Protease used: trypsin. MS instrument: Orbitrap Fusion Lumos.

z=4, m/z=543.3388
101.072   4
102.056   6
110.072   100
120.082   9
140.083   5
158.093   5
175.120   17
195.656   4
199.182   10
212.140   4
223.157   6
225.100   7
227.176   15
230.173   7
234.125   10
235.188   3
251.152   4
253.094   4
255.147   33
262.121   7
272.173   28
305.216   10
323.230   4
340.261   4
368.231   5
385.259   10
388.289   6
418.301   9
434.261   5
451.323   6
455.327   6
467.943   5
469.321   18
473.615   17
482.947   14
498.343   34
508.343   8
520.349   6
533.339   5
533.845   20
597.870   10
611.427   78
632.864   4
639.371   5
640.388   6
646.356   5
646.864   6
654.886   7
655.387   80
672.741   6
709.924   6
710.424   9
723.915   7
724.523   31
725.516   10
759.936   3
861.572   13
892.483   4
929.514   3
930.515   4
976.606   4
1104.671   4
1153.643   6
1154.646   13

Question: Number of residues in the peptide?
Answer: Length: 13 residues.

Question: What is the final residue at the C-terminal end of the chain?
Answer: R, that is, arginine.

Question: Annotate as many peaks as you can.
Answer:
175.120 y1
272.173 y2
385.259 y3
498.343 y4
611.427 y5
861.572 y7
976.606 y8
418.301 b1
469.321 b3^2+
533.845 b4^2+
597.870 b5^2+
655.387 b6^2+
723.915 b7^2+
482.947 b7^3+
158.093 y1-NH3
255.147 y2-NH3
368.231 y3-NH3
199.182 int. II-CO
223.157 int. HI-CO
225.100 int. DH-CO
227.176 int. II
251.152 int. HI
253.094 int. DH
340.261 int. III
101.072 imm(Q)
102.056 imm(E)
110.072 imm(H)
305.216 cleaved tag

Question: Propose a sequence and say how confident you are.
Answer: (tmtpro)-ISK(tmtpro)EQDHIIIIPR
ID confidence: almost certain
Runners-up: none in contention

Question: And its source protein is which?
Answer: Gamma-adducin (Add3, Q9QYB5), residues 165 to 177.

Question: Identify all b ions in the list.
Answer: b1, b3, b4, b5, b6 and b7.

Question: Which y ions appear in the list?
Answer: y1, y2, y3, y4, y5, y7 and y8.

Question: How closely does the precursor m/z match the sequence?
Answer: The theoretical value, m/z 543.3355, yields a relative error of +6.0 ppm.